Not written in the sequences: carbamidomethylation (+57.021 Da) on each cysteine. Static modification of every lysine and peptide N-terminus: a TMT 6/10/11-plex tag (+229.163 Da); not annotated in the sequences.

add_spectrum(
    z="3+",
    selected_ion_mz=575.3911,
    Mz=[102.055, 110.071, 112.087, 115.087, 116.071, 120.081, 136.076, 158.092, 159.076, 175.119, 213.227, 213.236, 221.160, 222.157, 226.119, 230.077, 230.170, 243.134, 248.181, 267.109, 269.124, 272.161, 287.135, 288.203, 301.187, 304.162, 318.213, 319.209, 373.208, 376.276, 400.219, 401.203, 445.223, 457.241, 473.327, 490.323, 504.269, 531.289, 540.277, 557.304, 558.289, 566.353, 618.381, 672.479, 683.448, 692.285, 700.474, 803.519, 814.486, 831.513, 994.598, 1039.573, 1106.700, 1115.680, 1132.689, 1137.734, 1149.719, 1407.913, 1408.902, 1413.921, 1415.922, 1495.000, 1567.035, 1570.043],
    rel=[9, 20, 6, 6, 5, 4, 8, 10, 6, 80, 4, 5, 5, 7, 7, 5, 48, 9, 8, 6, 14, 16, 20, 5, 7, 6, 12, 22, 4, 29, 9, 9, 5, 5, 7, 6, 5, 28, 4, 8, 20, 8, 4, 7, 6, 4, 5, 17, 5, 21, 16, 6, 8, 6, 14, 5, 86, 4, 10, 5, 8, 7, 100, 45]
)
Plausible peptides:
#1 KSVAFKK (fairly confident)
PTMs: only the fixed ones; Elemental formula: C70[13C]16H146N14[15N]4O17; Theoretical neutral mass: 1723.1532 Da; Bond coverage: 2 of 6; Source protein: Histone H1.0 (H1-0, P07305); Observed mass: 1723.151 Da; Residues the ladder does not order: S2-K6
Matched peaks:
376.28  y1
1137.73  y6
120.08  imm(F)
230.17  cleaved tag

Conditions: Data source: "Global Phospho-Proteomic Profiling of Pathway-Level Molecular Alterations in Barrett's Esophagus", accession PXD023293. Species sampled: Homo sapiens. Sample details: material: esophageal biopsy; multiplexed: Barrett's esophagus, paired adjacent normal and non-Barrett's control biopsies. Protein digestion was performed with trypsin. Spectra were acquired on Q Exactive HF-X. Fragment peaks have been charge-reduced to 1+ wherever their charge could be determined.